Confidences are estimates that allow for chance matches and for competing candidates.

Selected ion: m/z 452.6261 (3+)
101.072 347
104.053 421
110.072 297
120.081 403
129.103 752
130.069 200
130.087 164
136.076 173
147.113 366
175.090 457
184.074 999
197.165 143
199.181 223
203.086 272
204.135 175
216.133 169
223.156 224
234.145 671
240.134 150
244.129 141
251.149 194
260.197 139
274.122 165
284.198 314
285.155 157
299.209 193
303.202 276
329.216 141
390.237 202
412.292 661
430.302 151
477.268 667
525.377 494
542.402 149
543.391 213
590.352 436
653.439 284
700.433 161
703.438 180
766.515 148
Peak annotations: 101.07 is imm. Q, 129.10 is y1-H2O, 130.09 is y1-NH3, 147.11 is y1, 216.13 is y2-H2O, 234.15 is y2, 244.13 is int SGV, 284.20 is int GIL, 299.21 is b3, 390.24 is y4, 412.29 is b4, 477.27 is y5, 525.38 is b5, 590.35 is y6, 653.44 is b6, 703.44 is y7, 766.52 is b7
Possible peptides:
1) KGILLQLLSGVSK [0.99]
Mods: none
Molecular formula: C62H114N16O17
Theoretical neutral mass: 1354.8548 Da
Precursor mass error: +1.2 ppm
Intensity explained: 51%
Bond coverage: 9 of 12
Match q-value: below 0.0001
Protein match: DNA replication licensing factor MCM6 (NCU05194, Q7S9D8)
Residues: 498-510
Organism: Neurospora crassa
Measured neutral mass: 1354.856 Da

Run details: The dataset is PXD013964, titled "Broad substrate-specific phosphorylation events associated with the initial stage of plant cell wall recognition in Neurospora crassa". organism=Neurospora crassa. The sample: strain: FGSC 2489; genotype: wild type; medium: Vogel's salts, pre-grown on 2% sucrose; treatment: D-galacturonic acid + L-rhamnose; dose: 1 mM each; time: 2 minute. Enzyme: trypsin. Tandem mass spectra were obtained on Q Exactive.